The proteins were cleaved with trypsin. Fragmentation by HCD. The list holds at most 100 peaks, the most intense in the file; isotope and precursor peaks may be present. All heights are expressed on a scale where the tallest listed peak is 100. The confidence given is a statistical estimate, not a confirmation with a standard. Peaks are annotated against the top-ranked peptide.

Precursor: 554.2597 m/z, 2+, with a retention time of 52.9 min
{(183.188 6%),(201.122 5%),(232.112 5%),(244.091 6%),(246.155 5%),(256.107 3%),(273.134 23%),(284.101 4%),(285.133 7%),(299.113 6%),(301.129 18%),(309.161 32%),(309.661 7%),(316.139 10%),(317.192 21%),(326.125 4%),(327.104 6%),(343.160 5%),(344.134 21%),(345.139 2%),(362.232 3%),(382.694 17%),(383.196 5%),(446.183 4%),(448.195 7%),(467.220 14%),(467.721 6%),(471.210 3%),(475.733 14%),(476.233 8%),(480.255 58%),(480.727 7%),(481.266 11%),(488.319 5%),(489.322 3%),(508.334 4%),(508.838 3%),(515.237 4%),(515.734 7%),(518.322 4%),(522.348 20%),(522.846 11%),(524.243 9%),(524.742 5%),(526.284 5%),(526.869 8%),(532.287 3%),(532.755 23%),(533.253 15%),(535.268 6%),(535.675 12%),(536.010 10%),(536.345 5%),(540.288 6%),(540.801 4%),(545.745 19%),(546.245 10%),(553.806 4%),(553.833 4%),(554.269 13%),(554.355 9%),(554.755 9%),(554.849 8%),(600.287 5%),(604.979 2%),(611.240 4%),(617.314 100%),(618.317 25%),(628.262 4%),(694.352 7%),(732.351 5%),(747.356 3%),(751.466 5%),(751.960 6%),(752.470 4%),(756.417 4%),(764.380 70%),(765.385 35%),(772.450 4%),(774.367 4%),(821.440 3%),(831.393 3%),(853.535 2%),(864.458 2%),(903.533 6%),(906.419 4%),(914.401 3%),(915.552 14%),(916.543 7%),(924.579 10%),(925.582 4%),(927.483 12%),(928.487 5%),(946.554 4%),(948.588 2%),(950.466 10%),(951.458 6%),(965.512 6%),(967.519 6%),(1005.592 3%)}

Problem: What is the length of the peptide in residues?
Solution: Peptide length = 8 residues.

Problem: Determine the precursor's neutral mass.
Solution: That works out to 1106.505 Da: (m/z − 1.00728) × 2.

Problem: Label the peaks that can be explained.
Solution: 246.155 y2 | 317.192 y3 | 480.255 y4 | 617.314 y5 | 309.161 y5(2+) | 764.380 y6 | 382.694 y6(2+) | 950.466 y7 | 475.733 y7(2+) | 344.134 b2 | 628.262 b4 | 600.287 y5-NH3 | 747.356 y6-NH3 | 467.220 y7-NH3(2+) | 326.125 b2-H2O | 611.240 b4-NH3 | 316.139 a2 | 545.745 p-NH3(2+) | 273.134 internal HY-CO | 285.133 internal FH | 301.129 internal HY | 448.195 internal FHY | 471.210 internal WFH | 309.661 y5(2+) isotope | 345.139 b2 isotope | 383.196 y6(2+) isotope | 467.721 y7-NH3(2+) isotope | 476.233 y7(2+) isotope | 546.245 p-NH3(2+) isotope | 618.317 y5 isotope | 765.385 y6 isotope

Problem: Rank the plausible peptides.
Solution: (+43.01)-NWFHYAAR
Confidence: almost certain
Alternative assignments: none in contention

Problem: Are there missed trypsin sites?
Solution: No missed cleavages.

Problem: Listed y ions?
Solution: y2, y3, y4, y5, y6 and y7.

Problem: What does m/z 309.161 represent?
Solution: m/z 309.161: y5(2+), the last 5 residues (HYAAR), charge 2+.

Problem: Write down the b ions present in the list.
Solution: b2 and b4.